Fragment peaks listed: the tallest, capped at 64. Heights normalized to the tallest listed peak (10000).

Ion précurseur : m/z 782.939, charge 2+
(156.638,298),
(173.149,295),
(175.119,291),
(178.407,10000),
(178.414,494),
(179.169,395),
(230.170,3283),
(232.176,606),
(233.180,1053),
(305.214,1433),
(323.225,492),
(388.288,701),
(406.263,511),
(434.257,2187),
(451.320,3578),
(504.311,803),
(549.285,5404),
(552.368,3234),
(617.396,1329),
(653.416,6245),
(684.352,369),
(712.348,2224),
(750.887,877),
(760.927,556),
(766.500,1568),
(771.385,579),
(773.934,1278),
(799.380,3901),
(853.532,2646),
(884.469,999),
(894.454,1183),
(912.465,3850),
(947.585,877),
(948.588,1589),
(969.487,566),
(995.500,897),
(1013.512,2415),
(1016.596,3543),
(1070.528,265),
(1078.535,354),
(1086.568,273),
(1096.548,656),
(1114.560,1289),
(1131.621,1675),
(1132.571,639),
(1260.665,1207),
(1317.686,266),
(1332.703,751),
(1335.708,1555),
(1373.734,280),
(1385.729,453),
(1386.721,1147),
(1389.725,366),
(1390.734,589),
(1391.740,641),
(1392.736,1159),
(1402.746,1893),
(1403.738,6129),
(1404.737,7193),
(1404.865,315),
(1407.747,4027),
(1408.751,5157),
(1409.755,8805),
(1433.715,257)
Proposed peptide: (+304.21)-EDYSITTK(+304.21) [high, 99%]
Modifications: a TMTpro tag on the N-terminus and a TMTpro tag on K8
Elemental formula: C57[13C]14H115N11[15N]4O23
Theoretical neutral mass: 1563.8641 Da
Explained intensity: 43%
Bonds covered: 7 of 7
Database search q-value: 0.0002
Protein: Probable ATP-dependent RNA helicase DDX23 (DDX23, Q9BUQ8)
Organism: Homo sapiens
Residues the ladder does not order: none
Peak annotations:
whole tag: 305.214
a1: 406.263
b1: 434.257
y1: 451.320
b2: 549.285
y2: 552.368
y3: 653.416
a3: 684.352
b3: 712.348
y4: 766.500
a4: 771.385
precursor-H2O(2+): 773.934
b4: 799.380
y5: 853.532
a5: 884.469
b5-H2O: 894.454
b5: 912.465
b6-H2O: 995.500
b6: 1013.512
y6: 1016.596
a7: 1086.568
b7-H2O: 1096.548
b7: 1114.560
y7: 1131.621

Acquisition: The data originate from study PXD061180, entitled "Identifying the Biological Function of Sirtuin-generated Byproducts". Organism: Homo sapiens. Recorded for this sample: strain: HCT116; material: cell lysate; extract: soluble fraction after 48-58 °C heat gradient; multiplexed treatments: water control, O-acetyl-ADP-ribose, ADP-ribose, nicotinamide, NAD, AMP (1 mM each). The digest was prepared with trypsin. Instrument used: Orbitrap Fusion Lumos. Fragmentation used: HCD.